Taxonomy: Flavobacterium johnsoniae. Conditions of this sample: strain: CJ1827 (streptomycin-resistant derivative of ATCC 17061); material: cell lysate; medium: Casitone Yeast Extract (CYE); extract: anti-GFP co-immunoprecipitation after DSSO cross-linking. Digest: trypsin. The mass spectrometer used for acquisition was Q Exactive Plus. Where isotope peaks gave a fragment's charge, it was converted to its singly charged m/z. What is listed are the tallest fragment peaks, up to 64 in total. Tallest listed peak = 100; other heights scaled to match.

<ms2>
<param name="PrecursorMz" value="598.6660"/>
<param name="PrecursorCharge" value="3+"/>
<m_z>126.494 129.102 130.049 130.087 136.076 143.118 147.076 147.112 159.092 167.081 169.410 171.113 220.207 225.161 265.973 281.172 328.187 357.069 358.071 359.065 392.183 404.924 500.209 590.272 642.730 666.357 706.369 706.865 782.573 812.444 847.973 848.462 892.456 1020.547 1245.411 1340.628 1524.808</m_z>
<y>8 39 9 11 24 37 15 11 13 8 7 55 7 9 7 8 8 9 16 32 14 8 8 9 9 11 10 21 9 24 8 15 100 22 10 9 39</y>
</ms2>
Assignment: VAVLDYLKPEWLGYK
Confidence in the match: confident
Mass error: -0.1 ppm; Matched intensity: 67%; Bond coverage: 8 of 14; Observed mass: 1792.976 Da
Fragment ions: y1-H2O 129.102 | y1-NH3 130.087 | imm. Y 136.076 | a2 143.118 | y2-NH3^2 147.076 | y1 147.112 | imm. W 159.092 | b2 171.113 | int(VLD) 328.187 | int(LDY) 392.183 | y5 666.357 | y11^2 706.369 | y13^2 812.444 | y14^2 847.973 | y7 892.456 | y8 1020.547 | y12 1524.808